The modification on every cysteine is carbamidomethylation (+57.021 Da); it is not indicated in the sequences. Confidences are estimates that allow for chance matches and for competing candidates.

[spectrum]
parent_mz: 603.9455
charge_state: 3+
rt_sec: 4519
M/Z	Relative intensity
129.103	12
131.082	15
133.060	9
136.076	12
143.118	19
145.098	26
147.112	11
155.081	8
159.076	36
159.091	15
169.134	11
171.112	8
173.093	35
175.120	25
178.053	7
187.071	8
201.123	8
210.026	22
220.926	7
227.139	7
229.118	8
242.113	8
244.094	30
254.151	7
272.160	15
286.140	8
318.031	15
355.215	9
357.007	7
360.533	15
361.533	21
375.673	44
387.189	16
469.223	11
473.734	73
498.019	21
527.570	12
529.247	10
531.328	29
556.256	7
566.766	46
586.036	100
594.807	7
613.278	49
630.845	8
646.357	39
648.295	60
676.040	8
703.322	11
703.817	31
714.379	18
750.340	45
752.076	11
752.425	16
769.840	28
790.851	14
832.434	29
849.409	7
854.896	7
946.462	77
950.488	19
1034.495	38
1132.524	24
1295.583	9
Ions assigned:
y1 175.120
y3 469.223
y4 556.256
y5 613.278
y6 750.340
y6 2+ 375.673
y7 849.409
y8 946.462
y8 2+ 473.734
y10 1132.524
y10 2+ 566.766
y11 1295.583
y11 2+ 648.295
y13 2+ 769.840
y15 2+ 854.896
b2 159.076
b3 272.160
b4 387.189
y9-H2O 2+ 529.247
y12-H2O 2+ 703.322
y12-NH3 2+ 703.817
b3-H2O 254.151
a2 131.082
internal-GL-CO 143.118
internal-GL 171.112
internal-GE 187.071
internal-LD-CO 201.123
internal-LD 229.118
internal-DQ 244.094
internal-GLD 286.140
imm Y 136.076
Candidate: TGLDQYGEPVHGSMYR
Confidence: very strong, 99%
PTMs: none; Formula: C78H116N22O26S; Calculated mass: 1808.8152 Da; Error: -0.3 ppm; Matched intensity: 55%; Observed mass: 1808.815 Da

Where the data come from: For digestion, trypsin was used. Mass spectrometer: Q Exactive.